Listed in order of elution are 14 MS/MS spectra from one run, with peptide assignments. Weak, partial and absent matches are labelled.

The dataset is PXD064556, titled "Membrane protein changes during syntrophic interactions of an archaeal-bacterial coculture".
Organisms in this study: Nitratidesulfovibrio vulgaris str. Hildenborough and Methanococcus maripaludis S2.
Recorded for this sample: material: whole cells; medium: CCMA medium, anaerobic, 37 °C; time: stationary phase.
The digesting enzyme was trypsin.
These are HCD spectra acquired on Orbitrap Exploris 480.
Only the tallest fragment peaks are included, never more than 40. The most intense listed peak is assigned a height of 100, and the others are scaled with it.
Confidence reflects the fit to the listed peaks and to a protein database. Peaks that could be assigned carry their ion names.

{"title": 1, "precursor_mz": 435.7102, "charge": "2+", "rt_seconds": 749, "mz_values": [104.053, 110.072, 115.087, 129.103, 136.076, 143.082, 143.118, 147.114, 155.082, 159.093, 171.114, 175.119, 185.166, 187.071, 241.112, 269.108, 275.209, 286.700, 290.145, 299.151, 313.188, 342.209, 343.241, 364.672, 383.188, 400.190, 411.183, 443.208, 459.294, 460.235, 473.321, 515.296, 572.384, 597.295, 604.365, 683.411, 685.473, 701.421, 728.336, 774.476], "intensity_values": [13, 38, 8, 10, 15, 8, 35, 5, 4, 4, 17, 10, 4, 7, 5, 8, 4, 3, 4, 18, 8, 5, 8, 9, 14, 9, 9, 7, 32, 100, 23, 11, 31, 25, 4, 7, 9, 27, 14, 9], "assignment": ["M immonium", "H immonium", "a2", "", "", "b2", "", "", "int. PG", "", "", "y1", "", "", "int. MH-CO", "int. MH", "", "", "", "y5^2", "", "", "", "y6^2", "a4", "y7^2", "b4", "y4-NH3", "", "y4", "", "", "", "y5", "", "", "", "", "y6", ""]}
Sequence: AAMHPGMR, 99%
Intensity explained: 51%
Source protein: Peptidase, M24 family (DVU_0296, Q72FB8)
Peptide ends: one end was not made by the enzyme

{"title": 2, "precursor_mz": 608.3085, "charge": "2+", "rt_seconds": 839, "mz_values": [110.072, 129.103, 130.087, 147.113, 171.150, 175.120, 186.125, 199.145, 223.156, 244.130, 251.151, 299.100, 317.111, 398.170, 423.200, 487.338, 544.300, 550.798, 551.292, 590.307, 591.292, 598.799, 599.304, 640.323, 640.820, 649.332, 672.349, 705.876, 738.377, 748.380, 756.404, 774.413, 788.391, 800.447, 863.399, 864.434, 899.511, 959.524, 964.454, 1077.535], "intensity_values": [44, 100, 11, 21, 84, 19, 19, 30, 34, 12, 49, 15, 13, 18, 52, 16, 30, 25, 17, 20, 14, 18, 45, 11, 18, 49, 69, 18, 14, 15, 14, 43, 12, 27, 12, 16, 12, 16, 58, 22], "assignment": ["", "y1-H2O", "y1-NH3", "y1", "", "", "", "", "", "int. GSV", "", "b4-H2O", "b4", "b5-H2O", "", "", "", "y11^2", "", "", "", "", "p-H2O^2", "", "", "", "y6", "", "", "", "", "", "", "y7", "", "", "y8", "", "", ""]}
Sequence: N[Deamidated]GGSVKPWGNAK, 90%
Intensity explained: 33%
Source protein: Acetyl-coenzyme A carboxylase carboxyl transferase subunits beta/alpha (DVU_2225, Q729X2)

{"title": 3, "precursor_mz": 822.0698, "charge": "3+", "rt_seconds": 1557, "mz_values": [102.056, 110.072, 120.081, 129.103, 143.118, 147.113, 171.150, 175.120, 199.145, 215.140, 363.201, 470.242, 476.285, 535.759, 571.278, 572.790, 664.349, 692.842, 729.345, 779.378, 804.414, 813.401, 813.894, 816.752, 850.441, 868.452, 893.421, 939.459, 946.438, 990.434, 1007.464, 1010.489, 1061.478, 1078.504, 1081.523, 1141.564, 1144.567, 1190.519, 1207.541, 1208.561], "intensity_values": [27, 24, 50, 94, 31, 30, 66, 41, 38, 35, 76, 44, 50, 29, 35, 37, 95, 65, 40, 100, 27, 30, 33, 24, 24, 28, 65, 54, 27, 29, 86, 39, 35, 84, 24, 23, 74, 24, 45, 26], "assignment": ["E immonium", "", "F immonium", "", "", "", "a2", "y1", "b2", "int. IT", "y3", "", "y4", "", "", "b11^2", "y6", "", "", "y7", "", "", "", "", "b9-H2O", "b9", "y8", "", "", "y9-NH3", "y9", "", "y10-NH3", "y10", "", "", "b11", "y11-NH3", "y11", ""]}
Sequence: VVDKGPNGTFELEANNN[Deamidated]GMITSR, 99%
Intensity explained: 61%
Source protein: Pyruvate kinase (pyk, Q728T8)

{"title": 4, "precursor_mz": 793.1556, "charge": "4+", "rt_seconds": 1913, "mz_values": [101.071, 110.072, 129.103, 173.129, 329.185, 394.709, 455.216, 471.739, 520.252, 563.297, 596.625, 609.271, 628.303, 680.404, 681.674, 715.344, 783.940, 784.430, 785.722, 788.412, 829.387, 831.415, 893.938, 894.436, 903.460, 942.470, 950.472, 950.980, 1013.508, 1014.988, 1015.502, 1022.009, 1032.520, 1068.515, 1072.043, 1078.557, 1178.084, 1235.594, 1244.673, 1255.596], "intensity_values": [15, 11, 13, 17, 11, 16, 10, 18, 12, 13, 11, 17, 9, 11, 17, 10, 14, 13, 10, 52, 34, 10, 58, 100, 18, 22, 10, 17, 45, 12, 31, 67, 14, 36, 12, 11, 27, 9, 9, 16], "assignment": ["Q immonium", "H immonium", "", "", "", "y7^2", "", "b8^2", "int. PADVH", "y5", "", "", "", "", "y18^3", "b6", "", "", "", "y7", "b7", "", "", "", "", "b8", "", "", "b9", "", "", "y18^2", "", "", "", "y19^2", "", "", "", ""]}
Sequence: TYHEALNLALPADVHKLTYDDPQGLMSR at M+1, 90%
Intensity explained: 40%
Source protein: Isethionate sulfite-lyase (iseG, Q727N1)

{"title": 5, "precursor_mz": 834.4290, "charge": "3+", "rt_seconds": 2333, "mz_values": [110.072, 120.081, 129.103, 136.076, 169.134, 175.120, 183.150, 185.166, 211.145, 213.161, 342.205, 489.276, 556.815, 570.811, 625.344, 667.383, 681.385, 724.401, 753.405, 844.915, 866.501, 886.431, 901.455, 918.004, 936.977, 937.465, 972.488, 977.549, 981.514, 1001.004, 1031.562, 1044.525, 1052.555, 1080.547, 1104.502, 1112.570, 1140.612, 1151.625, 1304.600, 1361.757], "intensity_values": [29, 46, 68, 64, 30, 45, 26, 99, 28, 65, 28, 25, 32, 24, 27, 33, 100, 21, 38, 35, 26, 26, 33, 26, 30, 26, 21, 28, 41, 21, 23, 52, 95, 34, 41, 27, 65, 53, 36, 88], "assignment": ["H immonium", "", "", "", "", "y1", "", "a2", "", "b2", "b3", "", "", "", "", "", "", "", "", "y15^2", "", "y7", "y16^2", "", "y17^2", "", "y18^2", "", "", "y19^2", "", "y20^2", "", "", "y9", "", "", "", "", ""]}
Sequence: LVEASGAALGDIVSISMHM[Oxidation]GEQIR at M+1, 70%; or LVEASGAALGDIVSISMH[Oxidation]MGEQIR at M+1, 20%
Source protein: Methyl-accepting chemotaxis protein (DVU_1884, Q72AV6)

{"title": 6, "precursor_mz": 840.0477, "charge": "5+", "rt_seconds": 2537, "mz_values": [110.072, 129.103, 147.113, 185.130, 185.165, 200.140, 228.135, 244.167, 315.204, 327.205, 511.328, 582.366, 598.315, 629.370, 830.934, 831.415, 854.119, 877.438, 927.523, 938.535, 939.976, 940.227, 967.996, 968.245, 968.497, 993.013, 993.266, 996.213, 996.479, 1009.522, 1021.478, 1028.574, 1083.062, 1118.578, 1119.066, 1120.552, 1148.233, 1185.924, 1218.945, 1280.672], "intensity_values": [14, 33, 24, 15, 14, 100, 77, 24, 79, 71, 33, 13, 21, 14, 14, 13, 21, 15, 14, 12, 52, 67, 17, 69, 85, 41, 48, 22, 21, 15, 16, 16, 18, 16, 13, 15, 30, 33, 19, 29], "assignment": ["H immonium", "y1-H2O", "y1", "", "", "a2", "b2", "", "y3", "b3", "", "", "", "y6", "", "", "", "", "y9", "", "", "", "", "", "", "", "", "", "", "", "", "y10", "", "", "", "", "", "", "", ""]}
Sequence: NLVLGAQYLHDHIVHFYHLHALDFVDVTNALKADPAK at M+1, 55%

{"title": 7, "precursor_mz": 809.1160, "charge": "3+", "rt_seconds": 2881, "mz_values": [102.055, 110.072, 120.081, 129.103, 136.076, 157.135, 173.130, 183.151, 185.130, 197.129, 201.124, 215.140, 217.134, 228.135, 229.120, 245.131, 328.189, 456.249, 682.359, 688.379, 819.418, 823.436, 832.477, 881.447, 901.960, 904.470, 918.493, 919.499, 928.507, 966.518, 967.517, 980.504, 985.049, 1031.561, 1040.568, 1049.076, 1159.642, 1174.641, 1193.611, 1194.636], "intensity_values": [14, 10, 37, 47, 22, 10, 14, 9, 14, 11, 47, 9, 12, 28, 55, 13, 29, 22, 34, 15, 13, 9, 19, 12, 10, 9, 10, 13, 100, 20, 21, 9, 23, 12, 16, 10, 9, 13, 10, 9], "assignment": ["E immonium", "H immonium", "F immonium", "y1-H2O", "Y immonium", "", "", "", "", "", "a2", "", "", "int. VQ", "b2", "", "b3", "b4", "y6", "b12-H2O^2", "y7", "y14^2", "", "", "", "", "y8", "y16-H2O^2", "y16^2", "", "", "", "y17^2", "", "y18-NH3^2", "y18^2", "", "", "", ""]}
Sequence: DLVQIPIDELEKLVHPAGFYK at M+1, 99%
Intensity explained: 70%
Source protein: thymine-DNA glycosylase (nth1, Q6LZT6)

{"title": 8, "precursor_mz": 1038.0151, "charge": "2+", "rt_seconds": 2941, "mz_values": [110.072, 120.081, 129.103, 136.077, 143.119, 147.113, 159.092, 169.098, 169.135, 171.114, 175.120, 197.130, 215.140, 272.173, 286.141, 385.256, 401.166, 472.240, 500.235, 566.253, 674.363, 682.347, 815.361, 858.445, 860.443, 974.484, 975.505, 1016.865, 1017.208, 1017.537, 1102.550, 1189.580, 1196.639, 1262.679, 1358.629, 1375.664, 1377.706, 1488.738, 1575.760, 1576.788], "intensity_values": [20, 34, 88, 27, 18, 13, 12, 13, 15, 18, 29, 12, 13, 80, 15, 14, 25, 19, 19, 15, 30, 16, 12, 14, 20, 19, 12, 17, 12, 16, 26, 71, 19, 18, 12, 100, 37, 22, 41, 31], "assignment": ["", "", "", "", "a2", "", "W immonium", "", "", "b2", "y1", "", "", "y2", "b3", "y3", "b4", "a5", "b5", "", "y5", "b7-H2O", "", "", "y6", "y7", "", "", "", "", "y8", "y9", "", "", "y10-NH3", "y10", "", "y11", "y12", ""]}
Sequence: GLDDVSIWSQNWSW[Oxidation]IPR, 70%

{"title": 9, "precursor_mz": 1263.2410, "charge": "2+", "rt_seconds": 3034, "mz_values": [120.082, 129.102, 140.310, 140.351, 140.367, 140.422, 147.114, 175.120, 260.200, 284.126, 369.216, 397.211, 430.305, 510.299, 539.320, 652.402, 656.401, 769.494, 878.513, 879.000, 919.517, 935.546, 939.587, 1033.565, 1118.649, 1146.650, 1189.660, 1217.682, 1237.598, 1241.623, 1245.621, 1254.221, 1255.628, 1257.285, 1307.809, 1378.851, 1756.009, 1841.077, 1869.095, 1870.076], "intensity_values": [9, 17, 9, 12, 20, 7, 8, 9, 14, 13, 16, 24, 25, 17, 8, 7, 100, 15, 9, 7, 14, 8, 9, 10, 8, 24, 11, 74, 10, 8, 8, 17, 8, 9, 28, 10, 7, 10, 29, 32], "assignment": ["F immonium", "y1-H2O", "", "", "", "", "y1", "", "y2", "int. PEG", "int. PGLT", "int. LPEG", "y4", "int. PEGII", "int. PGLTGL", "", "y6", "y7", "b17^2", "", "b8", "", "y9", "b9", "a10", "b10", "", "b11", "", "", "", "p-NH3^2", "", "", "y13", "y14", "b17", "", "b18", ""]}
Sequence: RAQFGLFVNIAPGLTGLLPEGIIK at M+1, 90%
Intensity explained: 74%
Source protein: Ribosomal protein S1, putative (DVU_1469, Q72C15)

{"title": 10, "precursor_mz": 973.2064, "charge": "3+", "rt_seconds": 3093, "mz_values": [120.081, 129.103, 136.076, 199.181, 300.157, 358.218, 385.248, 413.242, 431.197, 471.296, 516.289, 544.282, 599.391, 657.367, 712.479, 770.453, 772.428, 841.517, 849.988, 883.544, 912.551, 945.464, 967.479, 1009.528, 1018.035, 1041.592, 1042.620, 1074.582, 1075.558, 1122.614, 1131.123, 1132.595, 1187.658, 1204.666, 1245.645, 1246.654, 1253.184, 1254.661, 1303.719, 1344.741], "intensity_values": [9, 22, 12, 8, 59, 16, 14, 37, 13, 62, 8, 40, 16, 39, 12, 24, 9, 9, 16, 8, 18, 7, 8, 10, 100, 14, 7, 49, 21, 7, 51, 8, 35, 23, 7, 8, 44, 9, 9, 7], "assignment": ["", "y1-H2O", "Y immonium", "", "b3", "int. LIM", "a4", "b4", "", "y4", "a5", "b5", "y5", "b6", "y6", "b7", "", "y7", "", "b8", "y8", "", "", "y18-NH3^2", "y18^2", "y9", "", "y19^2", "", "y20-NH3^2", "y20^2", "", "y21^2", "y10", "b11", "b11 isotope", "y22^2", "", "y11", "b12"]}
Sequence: ADLIMILLPDQVQAAVYEAEIKPNLK + a sodium ion in place of a proton (+21.982 Da) (site open), 90%
Source protein: Ketol-acid reductoisomerase (NADP(+)) (ilvC, Q72CA6)

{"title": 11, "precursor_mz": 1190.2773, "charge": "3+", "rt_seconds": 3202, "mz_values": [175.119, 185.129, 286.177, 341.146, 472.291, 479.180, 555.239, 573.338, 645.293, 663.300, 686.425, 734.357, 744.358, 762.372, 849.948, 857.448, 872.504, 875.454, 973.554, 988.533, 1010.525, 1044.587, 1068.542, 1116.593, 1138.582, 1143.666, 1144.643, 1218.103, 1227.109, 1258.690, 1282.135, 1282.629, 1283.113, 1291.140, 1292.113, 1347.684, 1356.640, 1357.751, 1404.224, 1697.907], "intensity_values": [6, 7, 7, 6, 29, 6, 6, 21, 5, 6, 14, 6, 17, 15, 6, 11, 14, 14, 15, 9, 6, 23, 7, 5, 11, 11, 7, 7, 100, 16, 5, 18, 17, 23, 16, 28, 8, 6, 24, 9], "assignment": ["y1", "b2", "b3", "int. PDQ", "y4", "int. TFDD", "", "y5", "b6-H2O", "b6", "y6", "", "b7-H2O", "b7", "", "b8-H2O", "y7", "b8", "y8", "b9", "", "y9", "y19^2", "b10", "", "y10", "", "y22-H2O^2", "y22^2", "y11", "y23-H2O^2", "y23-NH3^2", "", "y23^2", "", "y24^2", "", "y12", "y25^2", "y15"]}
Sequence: ALTFDDVLLQPGYSEVTPDQVDVATWLTPSIR with a sodium ion in place of a proton (+21.982 Da); the site is not settled, 90%
Source protein: Inosine-5'-monophosphate dehydrogenase (guaB, Q72D85)

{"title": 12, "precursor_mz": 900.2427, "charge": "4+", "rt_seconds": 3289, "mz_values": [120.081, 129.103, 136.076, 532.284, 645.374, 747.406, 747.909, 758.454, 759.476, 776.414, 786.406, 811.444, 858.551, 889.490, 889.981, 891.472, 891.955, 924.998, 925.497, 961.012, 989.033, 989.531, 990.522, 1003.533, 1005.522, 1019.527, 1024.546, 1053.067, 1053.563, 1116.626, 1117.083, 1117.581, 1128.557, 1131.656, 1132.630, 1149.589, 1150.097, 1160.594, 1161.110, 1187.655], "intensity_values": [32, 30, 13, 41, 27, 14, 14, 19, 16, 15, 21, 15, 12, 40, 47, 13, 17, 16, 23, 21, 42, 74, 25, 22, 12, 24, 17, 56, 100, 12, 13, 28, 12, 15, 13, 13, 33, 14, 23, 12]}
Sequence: not identified

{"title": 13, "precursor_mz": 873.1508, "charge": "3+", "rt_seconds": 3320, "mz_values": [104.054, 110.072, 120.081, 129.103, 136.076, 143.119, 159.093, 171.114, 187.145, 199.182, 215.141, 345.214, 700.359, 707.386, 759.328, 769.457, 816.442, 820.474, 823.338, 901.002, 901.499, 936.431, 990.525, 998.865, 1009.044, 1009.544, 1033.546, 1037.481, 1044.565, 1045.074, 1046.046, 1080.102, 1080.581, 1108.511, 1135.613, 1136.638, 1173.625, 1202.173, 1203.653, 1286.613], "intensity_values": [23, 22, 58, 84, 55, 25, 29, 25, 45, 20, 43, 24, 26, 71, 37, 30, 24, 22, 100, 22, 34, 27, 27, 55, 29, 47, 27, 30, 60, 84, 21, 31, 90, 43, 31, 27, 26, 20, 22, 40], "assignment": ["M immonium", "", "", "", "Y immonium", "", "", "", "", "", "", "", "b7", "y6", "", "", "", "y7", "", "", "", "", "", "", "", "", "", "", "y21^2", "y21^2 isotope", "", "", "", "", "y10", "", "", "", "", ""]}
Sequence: MDAVLGLIAGKN[Deamidated]GAAVSDLLGYLAQR, 45%; or MDAVLGLIAGKNGAAVSDLLGYLAQR at M+1, 15%

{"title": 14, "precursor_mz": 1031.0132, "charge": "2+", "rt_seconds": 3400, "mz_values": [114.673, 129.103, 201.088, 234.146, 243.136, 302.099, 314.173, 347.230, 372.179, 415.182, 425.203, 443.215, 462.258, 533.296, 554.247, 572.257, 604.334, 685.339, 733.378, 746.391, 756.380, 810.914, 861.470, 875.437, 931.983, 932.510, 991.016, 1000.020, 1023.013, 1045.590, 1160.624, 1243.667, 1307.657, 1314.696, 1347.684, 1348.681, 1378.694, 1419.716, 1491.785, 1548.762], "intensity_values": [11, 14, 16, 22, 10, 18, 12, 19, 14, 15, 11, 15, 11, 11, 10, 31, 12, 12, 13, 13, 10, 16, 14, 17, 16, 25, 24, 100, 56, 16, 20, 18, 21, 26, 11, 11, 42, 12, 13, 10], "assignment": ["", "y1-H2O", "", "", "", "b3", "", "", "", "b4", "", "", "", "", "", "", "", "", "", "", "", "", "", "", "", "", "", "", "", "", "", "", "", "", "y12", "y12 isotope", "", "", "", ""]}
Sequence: N[Deamidated]GELVEASWDEALELISGK, 50%